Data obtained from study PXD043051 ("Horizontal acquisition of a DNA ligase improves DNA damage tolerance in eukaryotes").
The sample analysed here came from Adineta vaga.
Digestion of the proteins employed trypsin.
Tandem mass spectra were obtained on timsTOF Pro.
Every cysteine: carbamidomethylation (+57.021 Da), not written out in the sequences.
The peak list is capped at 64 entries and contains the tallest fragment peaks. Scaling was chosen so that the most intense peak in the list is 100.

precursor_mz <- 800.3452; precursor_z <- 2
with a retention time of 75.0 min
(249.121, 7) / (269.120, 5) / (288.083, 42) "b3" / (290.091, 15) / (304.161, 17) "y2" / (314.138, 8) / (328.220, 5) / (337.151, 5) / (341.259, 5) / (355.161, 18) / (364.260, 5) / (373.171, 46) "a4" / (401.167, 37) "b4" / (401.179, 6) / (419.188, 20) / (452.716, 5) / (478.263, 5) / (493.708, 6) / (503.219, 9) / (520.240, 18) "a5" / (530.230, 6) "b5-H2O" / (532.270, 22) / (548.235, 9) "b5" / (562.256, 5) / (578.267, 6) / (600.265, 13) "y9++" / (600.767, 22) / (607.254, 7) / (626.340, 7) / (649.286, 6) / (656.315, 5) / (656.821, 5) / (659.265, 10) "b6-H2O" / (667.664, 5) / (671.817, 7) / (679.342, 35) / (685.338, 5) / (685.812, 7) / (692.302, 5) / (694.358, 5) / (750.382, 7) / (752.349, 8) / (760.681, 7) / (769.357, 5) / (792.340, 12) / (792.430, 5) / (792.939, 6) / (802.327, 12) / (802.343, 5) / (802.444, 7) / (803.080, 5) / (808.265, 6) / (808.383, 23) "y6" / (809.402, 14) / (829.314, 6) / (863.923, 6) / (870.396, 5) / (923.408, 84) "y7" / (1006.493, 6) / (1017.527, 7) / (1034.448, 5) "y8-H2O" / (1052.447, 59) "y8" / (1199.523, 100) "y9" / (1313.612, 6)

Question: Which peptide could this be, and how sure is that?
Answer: DDGIFEDDFIEER
Probability: 0.99

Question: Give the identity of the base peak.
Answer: The peak at m/z 1199.523 comes from y9, that is, the last 9 residues (FEDDFIEER), charge 1+.

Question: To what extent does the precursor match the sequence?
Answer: The theoretical m/z is 800.3441, which gives an error of +1.4 ppm.

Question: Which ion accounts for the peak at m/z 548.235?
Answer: m/z 548.235 is assigned as b5, that is, the first 5 residues (DDGIF), charge 1+.

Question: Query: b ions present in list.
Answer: b3, b4 and b5.